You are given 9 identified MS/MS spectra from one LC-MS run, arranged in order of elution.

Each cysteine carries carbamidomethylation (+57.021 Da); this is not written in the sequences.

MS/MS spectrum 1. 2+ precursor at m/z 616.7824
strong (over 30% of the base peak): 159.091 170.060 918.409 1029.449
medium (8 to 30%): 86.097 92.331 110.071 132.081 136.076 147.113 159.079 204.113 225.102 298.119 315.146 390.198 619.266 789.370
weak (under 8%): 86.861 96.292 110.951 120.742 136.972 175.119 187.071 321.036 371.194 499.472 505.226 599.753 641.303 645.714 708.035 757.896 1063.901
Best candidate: WQEGLNDNEK, probability 99%
Molecular formula: C52H77N15O20
Calculated mass: 1231.5469 Da
Intensity explained: 52%
Observed mass: 1231.550 Da
Labelled peaks:
159.091: immonium W
1029.449: y9-NH3
918.409: y8
298.119: b2-NH3
86.097: immonium L/I
147.113: y1
789.370: y7
390.198: y3
619.266: y5
315.146: b2
505.226: y4
187.071: int(EG)

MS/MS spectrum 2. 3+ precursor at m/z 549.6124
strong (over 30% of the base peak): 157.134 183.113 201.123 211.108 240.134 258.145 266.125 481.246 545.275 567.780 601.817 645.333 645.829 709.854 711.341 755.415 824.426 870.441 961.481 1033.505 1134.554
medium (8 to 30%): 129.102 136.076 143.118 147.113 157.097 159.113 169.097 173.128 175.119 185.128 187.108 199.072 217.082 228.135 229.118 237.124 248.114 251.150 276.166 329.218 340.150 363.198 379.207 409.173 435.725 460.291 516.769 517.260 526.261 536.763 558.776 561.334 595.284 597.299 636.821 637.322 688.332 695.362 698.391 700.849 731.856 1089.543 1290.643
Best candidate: EVESIGAHLNAYSTR, probability 99%
Molecular formula: C70H111N21O25
Calculated mass: 1645.8060 Da
Intensity explained: 61%
Observed mass: 1645.815 Da
Labelled peaks:
711.341: y6
824.426: y7
201.123: a2
545.275: y10++
645.829: y12++ M+1
481.246: y8++
240.134: int(SIG-H2O)
645.333: y12++
266.125: int(GAH)
709.854: y13++
258.145: int(SIG)
961.481: y8
211.108: b2-H2O
601.817: y11++
700.849: y13-H2O++
1089.543: y10
597.299: y5
363.198: y3
175.119: y1
199.072: int(ES-H2O)
526.261: y4
136.076: immonium Y
251.150: int(HL)
229.118: b2
379.207: int(IGAH)
637.322: y12-NH3++ M+1
217.082: int(ES)
636.821: y12-NH3++
228.135: int(LN)
340.150: b3-H2O
276.166: y2
536.763: y10-NH3++
516.769: y9++

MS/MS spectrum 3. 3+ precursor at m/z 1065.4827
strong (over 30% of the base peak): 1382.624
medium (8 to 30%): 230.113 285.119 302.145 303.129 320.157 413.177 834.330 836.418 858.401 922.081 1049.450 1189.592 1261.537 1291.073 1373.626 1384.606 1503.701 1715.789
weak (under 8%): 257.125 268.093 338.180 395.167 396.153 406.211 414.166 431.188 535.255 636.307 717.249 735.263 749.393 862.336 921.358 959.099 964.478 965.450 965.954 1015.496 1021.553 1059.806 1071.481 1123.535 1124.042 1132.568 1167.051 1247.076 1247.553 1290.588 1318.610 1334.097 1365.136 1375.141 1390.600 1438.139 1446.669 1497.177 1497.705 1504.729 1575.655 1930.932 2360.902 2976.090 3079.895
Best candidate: SNTQPSSCSSEVSKPDGAGEGPAQSLTEQMK, probability 99%
Molecular formula: C127H208N38O54S2
Calculated mass: 3193.4140 Da
Intensity explained: 68%
Observed mass: 3193.426 Da
Labelled peaks:
1382.624: y27++
1715.789: y17
413.177: b4-H2O
285.119: b3-H2O
303.129: b3
1189.592: y11
1503.701: y15
1373.626: y27-H2O++
230.113: int(TQ)
858.401: y17++
836.418: y7
636.307: y5
431.188: b4
414.166: b4-NH3
1334.097: y26++
1167.051: y23++
965.954: y19++
1132.568: y10
1290.588: y25++
1015.496: y20++
1438.139: y28-NH3++
406.211: y3
535.255: y4
1930.932: y19
749.393: y6
1124.042: y22++ M+1
1059.806: precursor-NH3+++
1247.076: y24++
964.478: y8
1123.535: y22++
1497.177: y29++
862.336: b8

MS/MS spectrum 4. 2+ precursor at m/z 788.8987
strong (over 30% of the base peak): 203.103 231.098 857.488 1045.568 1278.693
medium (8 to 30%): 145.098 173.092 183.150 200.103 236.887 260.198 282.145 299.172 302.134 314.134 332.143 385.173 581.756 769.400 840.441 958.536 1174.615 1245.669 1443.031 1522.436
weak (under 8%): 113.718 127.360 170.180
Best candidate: TETAESTPSWQVLK, probability 99%
Molecular formula: C69H109N17O25
Calculated mass: 1575.7781 Da
Intensity explained: 65%
Observed mass: 1575.783 Da
Labelled peaks:
857.488: y7
231.098: b2
1045.568: y9
203.103: a2
385.173: b4-H2O
1174.615: y10
314.134: b3-H2O
173.092: int(TA)
958.536: y8
332.143: b3
260.198: y2
302.134: int(ETA)
145.098: int(TA-CO)

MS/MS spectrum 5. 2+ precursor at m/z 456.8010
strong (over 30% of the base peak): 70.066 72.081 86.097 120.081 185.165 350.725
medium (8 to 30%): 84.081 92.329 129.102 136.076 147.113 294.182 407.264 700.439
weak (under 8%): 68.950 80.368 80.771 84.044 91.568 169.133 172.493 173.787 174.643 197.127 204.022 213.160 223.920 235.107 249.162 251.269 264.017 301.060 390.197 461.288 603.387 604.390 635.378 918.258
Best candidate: VLPPVIFK, probability 99%
Molecular formula: C47H77N9O9
Calculated mass: 911.5844 Da
Intensity explained: 76%
Observed mass: 911.587 Da
Labelled peaks:
86.097: immonium L/I
72.081: immonium V
185.165: a2
70.066: immonium P
120.081: immonium F
350.725: y6++
700.439: y6
147.113: y1
407.264: b4
129.102: y1-H2O
294.182: y2
84.081: immonium K-NH3
213.160: b2
197.127: int(PV)
603.387: y5
169.133: int(PV-CO)

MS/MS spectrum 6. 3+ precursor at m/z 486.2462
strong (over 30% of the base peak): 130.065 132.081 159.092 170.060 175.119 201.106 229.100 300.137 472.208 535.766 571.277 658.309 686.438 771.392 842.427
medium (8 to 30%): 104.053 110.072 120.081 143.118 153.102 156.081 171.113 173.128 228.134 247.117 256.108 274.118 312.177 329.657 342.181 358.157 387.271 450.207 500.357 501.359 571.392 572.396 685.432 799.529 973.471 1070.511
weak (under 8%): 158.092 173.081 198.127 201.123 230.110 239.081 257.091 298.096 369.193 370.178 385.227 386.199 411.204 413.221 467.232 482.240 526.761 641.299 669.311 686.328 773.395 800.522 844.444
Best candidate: WSLPMALSVCHR, probability 99%
Molecular formula: C64H101N19O16S2
Calculated mass: 1455.7115 Da
Intensity explained: 61%
Observed mass: 1455.717 Da
Labelled peaks:
658.309: y5
159.092: immonium W
842.427: y7
229.100: int(PM)
535.766: y9++
300.137: int(PMA)
175.119: y1
771.392: y6
472.208: y3
201.106: int(PM-CO)
571.277: y4
973.471: y8
173.128: int(SL-CO)
256.108: b2-H2O
312.177: y2
274.118: b2
1070.511: y9
104.053: immonium M
329.657: y5++
110.072: immonium H
158.092: y1-NH3
413.221: int(LPMA)
369.193: b3-H2O
386.199: y6++
201.123: int(SL)
298.096: int(CH)
686.328: b6
526.761: y9-H2O++
Probable second peptide in the scan: GLLNAIVIR [z=2] - b2 171.113, y3 387.271, y4 500.357, y5 571.392, y6 685.432

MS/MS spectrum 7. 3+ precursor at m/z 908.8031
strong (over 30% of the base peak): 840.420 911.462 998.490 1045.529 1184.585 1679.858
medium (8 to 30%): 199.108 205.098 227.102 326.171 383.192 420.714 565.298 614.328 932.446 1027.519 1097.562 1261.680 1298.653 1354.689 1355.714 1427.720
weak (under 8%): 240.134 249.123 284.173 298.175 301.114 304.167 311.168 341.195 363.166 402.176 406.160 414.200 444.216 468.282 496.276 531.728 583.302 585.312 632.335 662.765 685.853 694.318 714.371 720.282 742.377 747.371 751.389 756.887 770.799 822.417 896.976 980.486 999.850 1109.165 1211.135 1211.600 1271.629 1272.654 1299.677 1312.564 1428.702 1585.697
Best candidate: FGVSAGLDGQIPEVGLSVSAPESSVGHK, probability 99%
Molecular formula: C119H190N32O41
Calculated mass: 2723.3766 Da
Intensity explained: 78%
Observed mass: 2723.387 Da
Labelled peaks:
840.420: y8
998.490: y10
1045.529: b11
1184.585: y12
1679.858: y17
911.462: y9
1097.562: y11
1354.689: y14
227.102: int(PE)
932.446: b10
383.192: int(PEVG)
326.171: int(PEV)
614.328: y6
1027.519: b11-H2O
1427.720: b15
205.098: b2
420.714: y8++
199.108: int(PE-CO)
1271.629: b13
496.276: int(PEVGL)
980.486: y10-H2O
341.195: y3
414.200: int(LDGQ)
301.114: int(DGQ)
1211.135: y25++
747.371: b8
632.335: b7
284.173: y2
896.976: y18++
822.417: y8-H2O
304.167: b3

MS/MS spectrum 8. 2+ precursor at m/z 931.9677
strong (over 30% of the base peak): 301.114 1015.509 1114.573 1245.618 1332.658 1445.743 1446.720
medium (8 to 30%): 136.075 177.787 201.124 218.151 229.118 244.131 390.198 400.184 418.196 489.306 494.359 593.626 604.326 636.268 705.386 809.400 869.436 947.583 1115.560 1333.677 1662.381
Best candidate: SSSGVLSMVFYTDSAIAK, probability 99%
Molecular formula: C82H131N19O28S
Calculated mass: 1861.9132 Da
Intensity explained: 73%
Observed mass: 1861.921 Da
Labelled peaks:
1015.509: y9
1332.658: y12
1445.743: y13
1114.573: y10
1245.618: y11
301.114: b4-H2O
201.124: y2-NH3
705.386: y7
390.198: a5
489.306: y5
604.326: y6
418.196: b5
400.184: b5-H2O
244.131: int(SGV)
136.075: immonium Y
218.151: y2

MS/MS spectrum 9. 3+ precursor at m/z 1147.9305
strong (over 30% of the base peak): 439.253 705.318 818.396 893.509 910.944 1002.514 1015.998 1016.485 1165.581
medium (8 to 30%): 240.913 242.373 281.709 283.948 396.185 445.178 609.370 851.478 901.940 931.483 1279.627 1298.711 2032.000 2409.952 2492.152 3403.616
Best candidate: GVQPLLDAVLEYLPNPSEVQNYAILNQNDSK, probability 90%
Molecular formula: C153H241N39O51
Calculated mass: 3440.7464 Da
Intensity explained: 66%
Observed mass: 3440.770 Da
Labelled peaks:
818.396: y7
1015.998: y18++
1002.514: y9
439.253: int(PLLD)
705.318: y6
1165.581: y10
893.509: b9
1279.627: y11
931.483: y8
1298.711: b12
901.940: y16-NH3++
396.185: int(PNPS)

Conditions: The sample material stems from Mus musculus. Ten commonly used mouse syngeneic tumor models were characterised by proteomics, alongside genomics and transcriptomics, to compare them with human tumors for immuno-oncology model selection. Cells grown in vitro and tumors grown in immunocompetent strain-matched mice were split into membrane-enriched and soluble fractions. These runs are membrane fractions, one per model. Proteins were cut into peptides with trypsin. Tandem mass spectra were obtained on Q Exactive by means of HCD fragmentation.